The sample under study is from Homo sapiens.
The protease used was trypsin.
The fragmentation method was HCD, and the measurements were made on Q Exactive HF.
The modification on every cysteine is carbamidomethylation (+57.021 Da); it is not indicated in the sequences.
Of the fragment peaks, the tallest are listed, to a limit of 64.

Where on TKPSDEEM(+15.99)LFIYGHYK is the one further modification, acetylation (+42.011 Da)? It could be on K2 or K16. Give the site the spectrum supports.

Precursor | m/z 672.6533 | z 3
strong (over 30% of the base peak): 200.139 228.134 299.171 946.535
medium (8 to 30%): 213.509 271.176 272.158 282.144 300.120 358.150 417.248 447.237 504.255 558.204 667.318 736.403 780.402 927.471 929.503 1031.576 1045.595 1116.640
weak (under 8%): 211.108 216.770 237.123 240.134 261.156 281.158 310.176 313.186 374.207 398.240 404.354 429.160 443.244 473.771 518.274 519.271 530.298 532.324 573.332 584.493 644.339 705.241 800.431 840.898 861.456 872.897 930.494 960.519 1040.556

The modification must be on K2, not on K16, to fit b(2) at 272.158, y(5) at 667.318 and y(7) at 927.471. The modified residue is K2: TK(+42.01)PSDEEM(+15.99)LFIYGHYK.

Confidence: confident, 98%
Fragment assignments: 310.176 = y(2); 447.237 = y(3); 504.255 = y(4); 667.318 = y(5); 780.402 = y(6); 927.471 = y(7); 1040.556 = y(8); 872.897 = y(14)++; 272.158 = b(2); 840.898 = y(14)-CH4SO++